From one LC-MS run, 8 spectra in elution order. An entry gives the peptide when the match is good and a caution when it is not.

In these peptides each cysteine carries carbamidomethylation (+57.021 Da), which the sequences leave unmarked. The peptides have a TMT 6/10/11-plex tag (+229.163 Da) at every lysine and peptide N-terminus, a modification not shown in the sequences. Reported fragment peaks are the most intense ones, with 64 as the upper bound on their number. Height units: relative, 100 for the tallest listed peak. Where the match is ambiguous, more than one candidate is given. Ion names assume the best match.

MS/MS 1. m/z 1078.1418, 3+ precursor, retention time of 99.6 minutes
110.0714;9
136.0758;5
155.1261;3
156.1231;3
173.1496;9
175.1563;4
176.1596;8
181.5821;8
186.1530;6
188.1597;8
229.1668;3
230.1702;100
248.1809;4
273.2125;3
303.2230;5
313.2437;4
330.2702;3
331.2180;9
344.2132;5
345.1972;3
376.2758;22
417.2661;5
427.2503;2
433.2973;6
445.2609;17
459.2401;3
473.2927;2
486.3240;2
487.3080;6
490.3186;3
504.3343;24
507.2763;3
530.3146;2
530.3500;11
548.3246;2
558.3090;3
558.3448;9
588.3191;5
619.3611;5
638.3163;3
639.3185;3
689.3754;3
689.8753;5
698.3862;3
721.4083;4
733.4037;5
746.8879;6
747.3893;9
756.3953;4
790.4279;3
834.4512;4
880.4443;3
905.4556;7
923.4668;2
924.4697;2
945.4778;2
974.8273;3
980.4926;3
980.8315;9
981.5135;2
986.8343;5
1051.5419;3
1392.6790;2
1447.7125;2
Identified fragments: none
Putative IDs: unidentified

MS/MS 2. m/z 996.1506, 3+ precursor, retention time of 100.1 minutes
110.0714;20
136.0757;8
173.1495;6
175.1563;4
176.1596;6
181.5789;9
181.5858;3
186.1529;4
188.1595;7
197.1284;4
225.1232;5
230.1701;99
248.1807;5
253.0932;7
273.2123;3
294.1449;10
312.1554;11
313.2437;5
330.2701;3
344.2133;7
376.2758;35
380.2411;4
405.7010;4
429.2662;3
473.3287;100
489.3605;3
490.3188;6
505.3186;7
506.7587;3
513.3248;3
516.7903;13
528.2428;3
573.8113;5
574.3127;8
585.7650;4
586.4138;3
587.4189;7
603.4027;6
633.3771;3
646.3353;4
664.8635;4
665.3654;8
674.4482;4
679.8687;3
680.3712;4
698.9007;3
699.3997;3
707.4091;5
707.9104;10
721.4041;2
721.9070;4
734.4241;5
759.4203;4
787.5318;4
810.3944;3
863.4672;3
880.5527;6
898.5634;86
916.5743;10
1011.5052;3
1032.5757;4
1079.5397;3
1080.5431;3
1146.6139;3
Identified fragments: 376.2758 -> y1 +K, 505.3186 -> y2 +E, 633.3771 -> y3 +Q, 734.4241 -> y4 +T, 863.4672 -> y5 +E, 1079.5397 -> y7 +SE, 1032.5757 -> b6, 516.7903 -> b6(2+), 1146.6139 -> b7 +N, 573.8113 -> b7(2+), 664.8635 -> b9-98(2+), 721.4041 -> b10-98(2+), 230.1701 -> intact tag, 574.3127 -> b7(2+) 13C, 665.3654 -> b9-98(2+) 13C, 721.9070 -> b10-98(2+) 13C, 1080.5431 -> y7 13C
Putative IDs:
1. KGSEGDNIS[+79.9663]LSS[+79.9663]LSEETQEK as its M+1 isotope	weak, 40%
2. KGSEGDNIS[+79.9663]LS[+79.9663]SLSEETQEK as its M+1 isotope	weak, 40%
These differ only in where the modification sits.

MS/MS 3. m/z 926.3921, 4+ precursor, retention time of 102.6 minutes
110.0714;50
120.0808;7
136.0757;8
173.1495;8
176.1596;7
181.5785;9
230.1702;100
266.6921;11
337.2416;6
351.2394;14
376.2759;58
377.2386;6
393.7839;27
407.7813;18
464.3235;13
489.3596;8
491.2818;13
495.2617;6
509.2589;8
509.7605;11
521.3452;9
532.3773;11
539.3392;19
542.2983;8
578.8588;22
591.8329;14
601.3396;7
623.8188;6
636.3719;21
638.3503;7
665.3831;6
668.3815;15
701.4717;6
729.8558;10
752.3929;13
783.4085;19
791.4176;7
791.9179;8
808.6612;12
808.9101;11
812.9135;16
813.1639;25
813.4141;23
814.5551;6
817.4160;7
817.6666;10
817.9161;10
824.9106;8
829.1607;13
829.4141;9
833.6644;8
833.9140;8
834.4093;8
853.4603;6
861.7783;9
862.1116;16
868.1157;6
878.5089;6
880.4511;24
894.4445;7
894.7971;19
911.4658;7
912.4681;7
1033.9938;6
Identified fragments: 376.2759 -> y1 +K, 539.3392 -> y2 +Y, 668.3815 -> y3 +E, 783.4085 -> y4 +D, 911.4658 -> y5 +Q, 377.2386 -> b1 +F, 491.2818 -> b2 +N, 638.3503 -> b3 +F, 752.3929 -> b4 +N, 880.4511 -> b5 +Q, 509.2589 -> b6(2+) +H, 894.4445 -> y5-17, 110.0714 -> imm H, 120.0808 -> imm F, 136.0757 -> imm Y, 230.1702 -> intact tag, 912.4681 -> y5 13C
Putative IDs:
1. FNFNQHIDET[+79.9663]IHN[+0.9840]S[+79.9663]CDENSVQDEYK	weak, 40%
2. FNFNQHIDET[+79.9663]IHNS[+79.9663]CDEN[+0.9840]SVQDEYK	weak, 40%

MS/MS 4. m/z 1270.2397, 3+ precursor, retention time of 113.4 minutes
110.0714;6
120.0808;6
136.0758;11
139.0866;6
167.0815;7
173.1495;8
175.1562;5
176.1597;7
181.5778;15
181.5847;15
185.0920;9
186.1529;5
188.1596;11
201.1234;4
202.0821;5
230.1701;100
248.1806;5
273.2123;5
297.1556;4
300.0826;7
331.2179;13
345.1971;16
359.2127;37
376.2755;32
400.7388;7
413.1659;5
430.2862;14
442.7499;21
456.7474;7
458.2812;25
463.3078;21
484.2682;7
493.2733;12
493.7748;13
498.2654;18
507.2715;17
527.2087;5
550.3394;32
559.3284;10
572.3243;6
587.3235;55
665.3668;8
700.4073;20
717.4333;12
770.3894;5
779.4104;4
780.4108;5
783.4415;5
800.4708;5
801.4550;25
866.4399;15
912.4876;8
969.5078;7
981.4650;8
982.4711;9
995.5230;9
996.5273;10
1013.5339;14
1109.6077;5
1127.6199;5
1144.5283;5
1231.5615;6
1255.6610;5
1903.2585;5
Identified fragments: 376.2755 -> y1 +K, 463.3078 -> y2 +S, 550.3394 -> y3 +S, 665.3668 -> y4 +D, 779.4104 -> y5 +N, 866.4399 -> y6 +S, 981.4650 -> y7 +D, 1144.5283 -> y8 +Y, 1231.5615 -> y9 +S, 359.2127 -> b1 +E, 458.2812 -> b2 +V, 587.3235 -> b3 +E, 700.4073 -> b4 +L, 783.4415 -> b5-64, 912.4876 -> b6-64, 331.2179 -> a1, 430.2862 -> a2, 559.3284 -> a3, 120.0808 -> imm F, 136.0758 -> imm Y, 230.1701 -> intact tag, 780.4108 -> y5 13C, 982.4711 -> y7 13C
Putative IDs:
1. EVELM[+15.9949]ET[+79.9663]IENLSDDIGSNNFSYDSNDSSK as its M+2 isotope	moderate, 75%
2. EVELM[+15.9949]ETIENLS[+79.9663]DDIGSNNFSYDSNDSSK as its M+2 isotope	very weak, 5%
3. EVELM[+15.9949]ETIENLSDDIGS[+79.9663]NNFSYDSNDSSK as its M+2 isotope	very weak, 5%
These differ only in where the modification sits.

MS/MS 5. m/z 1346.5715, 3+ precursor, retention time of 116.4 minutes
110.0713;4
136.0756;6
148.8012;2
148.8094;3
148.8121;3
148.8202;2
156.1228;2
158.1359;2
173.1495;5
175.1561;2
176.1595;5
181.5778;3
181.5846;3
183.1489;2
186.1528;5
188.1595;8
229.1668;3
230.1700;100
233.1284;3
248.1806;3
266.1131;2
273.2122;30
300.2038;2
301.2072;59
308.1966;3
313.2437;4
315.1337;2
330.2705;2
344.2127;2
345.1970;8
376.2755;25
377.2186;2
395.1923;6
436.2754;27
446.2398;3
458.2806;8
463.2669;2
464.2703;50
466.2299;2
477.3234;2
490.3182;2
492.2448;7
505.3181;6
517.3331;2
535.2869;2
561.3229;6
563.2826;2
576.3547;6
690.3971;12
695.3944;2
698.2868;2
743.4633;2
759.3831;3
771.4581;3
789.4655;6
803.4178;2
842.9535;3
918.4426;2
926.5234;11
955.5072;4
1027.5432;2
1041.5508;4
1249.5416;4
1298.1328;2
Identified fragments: 376.2755 -> y1 +K, 505.3181 -> y2 +E, 576.3547 -> y3 +A, 690.3971 -> y4 +N, 789.4655 -> y5 +V, 926.5234 -> y6 +H, 1041.5508 -> y7 +D, 842.9535 -> y11(2+), 301.2072 -> b1 +A, 464.2703 -> b2 +Y, 561.3229 -> b3 +P, 771.4581 -> b5 +PI, 955.5072 -> b7-98, 273.2122 -> a1, 436.2754 -> a2, 743.4633 -> a5, 308.1966 -> int(PPI), 110.0713 -> imm H, 136.0756 -> imm Y, 230.1700 -> intact tag
Putative IDs:
1. AYPPIS[+79.9663]DAS[+79.9663]S[+79.9663]CYS[+79.9663]YIEGKNDDHVNAEK	very weak, 20%
2. AYPPIS[+79.9663]DAS[+79.9663]SCYS[+79.9663]Y[+79.9663]IEGKNDDHVNAEK	very weak, 10%
3. AYPPIS[+79.9663]DAS[+79.9663]SCY[+79.9663]S[+79.9663]YIEGKNDDHVNAEK	very weak, 10%
4. AYPPIS[+79.9663]DAS[+79.9663]S[+79.9663]CYSY[+79.9663]IEGKNDDHVNAEK	very weak, 10%
These differ only in where the modification sits.

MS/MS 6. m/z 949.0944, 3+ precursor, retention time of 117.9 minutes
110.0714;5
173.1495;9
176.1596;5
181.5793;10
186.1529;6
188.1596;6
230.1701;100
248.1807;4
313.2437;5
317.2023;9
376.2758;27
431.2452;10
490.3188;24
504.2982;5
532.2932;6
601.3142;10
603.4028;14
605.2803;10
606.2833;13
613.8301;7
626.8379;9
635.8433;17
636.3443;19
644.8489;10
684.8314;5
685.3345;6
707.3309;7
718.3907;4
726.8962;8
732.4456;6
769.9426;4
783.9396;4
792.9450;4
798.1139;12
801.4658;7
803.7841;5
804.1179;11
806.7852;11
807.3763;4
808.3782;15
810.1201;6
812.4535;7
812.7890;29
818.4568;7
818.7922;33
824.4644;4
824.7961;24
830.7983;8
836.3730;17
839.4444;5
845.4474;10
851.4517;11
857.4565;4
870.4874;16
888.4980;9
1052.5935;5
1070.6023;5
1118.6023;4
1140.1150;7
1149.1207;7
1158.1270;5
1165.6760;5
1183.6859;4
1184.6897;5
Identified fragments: 376.2758 -> y1 +K, 490.3188 -> y2 +N, 603.4028 -> y3 +I, 732.4456 -> y4 +E, 317.2023 -> b1 +S, 431.2452 -> b2 +N, 532.2932 -> b3 +T, 801.4658 -> y5-98, 888.4980 -> y6-98, 601.3142 -> b4-98, 684.8314 -> b8-98(2+), 504.2982 -> a3, 230.1701 -> intact tag, 685.3345 -> b8-98(2+) 13C
Putative IDs:
1. SNTS[+79.9663]QKS[+79.9663]DIS[+79.9663]ISS[+79.9663]EINK	moderate, 75%
2. SNTS[+79.9663]QKS[+79.9663]DIS[+79.9663]IS[+79.9663]SEINK	very weak, 10%
These differ only in where the modification sits.

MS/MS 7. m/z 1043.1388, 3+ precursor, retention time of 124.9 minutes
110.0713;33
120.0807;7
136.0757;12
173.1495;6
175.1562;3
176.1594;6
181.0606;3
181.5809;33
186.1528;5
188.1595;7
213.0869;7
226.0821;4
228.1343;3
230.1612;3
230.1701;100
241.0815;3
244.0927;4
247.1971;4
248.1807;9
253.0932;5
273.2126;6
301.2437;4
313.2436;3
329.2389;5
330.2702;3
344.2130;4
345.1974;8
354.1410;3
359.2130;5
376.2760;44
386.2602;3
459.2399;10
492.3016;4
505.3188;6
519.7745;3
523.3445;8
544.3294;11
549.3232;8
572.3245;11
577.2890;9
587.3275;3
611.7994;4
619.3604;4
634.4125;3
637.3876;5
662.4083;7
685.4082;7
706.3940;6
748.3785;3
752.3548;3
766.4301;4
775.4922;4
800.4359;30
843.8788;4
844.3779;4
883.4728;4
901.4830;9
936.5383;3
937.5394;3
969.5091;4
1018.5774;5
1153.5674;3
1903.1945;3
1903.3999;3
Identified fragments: 376.2760 -> y1 +K, 523.3445 -> y2 +F, 637.3876 -> y3 +N, 766.4301 -> y4 +E, 936.5383 -> y6 +GL, 345.1974 -> b1 +D, 459.2399 -> b2 +N, 572.3245 -> b3 +L, 685.4082 -> b4 +L, 800.4359 -> b5 +D, 901.4830 -> b6 +T, 519.7745 -> b7(2+) +H, 1153.5674 -> b8 +D, 577.2890 -> b8(2+), 883.4728 -> b6-18, 611.7994 -> b9-98(2+), 843.8788 -> b13-98(2+), 544.3294 -> a3, 226.0821 -> int(EN-18), 228.1343 -> int(NL), 244.0927 -> int(EN), 253.0932 -> int(HD), 354.1410 -> int(DTH), 110.0713 -> imm H, 120.0807 -> imm F, 136.0757 -> imm Y, 230.1701 -> intact tag, 844.3779 -> b13-98(2+) 13C, 937.5394 -> y6 13C
Putative IDs:
1. DNLLDTHDS[+79.9663]FDSDYENGLENFK as its M+1 isotope	moderate, 80%
2. DNLLDTHDSFDS[+79.9663]DYENGLENFK as its M+1 isotope	very weak, 10%
These differ only in where the modification sits.

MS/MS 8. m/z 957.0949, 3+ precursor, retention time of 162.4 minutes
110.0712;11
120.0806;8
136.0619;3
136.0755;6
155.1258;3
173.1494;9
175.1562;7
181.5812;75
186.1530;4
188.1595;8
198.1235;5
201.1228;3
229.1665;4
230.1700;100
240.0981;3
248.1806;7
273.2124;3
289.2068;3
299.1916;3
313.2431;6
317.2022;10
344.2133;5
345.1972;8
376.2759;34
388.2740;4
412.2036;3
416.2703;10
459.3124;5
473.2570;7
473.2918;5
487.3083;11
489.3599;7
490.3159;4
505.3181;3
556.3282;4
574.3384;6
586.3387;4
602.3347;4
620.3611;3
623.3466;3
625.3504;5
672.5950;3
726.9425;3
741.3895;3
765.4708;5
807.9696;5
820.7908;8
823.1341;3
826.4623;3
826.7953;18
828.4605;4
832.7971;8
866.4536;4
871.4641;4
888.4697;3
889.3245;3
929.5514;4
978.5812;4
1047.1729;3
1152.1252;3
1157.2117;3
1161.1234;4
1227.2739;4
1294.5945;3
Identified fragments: 376.2759 -> y1 +K, 489.3599 -> y2 +I, 765.4708 -> y4 +FE, 978.5812 -> y6 +NV, 317.2022 -> b1 +S, 416.2703 -> b2 +V, 487.3083 -> b3 +A, 574.3384 -> b4 +S, 556.3282 -> b4-18, 289.2068 -> a1, 388.2740 -> a2, 459.3124 -> a3, 120.0806 -> imm F, 136.0755 -> imm Y, 230.1700 -> intact tag
Putative IDs:
1. SVASS[+79.9663]S[+79.9663]S[+79.9663]T[+79.9663]YKDNVFEIK	very weak, 20%
2. SVASS[+79.9663]S[+79.9663]S[+79.9663]TY[+79.9663]KDNVFEIK	very weak, 20%
3. SVASS[+79.9663]S[+79.9663]ST[+79.9663]Y[+79.9663]KDNVFEIK	very weak, 15%
4. SVASSS[+79.9663]S[+79.9663]T[+79.9663]Y[+79.9663]KDNVFEIK	very weak, 10%
These differ only in where the modification sits.

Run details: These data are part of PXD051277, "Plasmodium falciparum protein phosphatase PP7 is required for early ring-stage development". Taxon: Plasmodium falciparum 3D7. The study examines the role of the calcium-dependent phosphatase PP7 in asexual blood-stage Plasmodium falciparum using a rapamycin-inducible DiCre gene disruption line. Schizonts from vehicle (DMSO) and rapamycin-treated PP7-HA:loxP parasites (five replicates each) were pooled into one TMT10plex set for phosphoproteomics, so each run mixes both conditions. Saponin-lysed schizont pellets, urea lysis, LysC/trypsin digestion, TMT10plex labelling and pooling, SMOAC (TiO2 then Fe-NTA) phosphopeptide enrichment, basic reversed-phase fractionation; Orbitrap Eclipse with HCD MS2 or SPS-MS3 acquisition. The digesting enzyme was trypsin. MS/MS on Orbitrap Eclipse, fragmentation by HCD.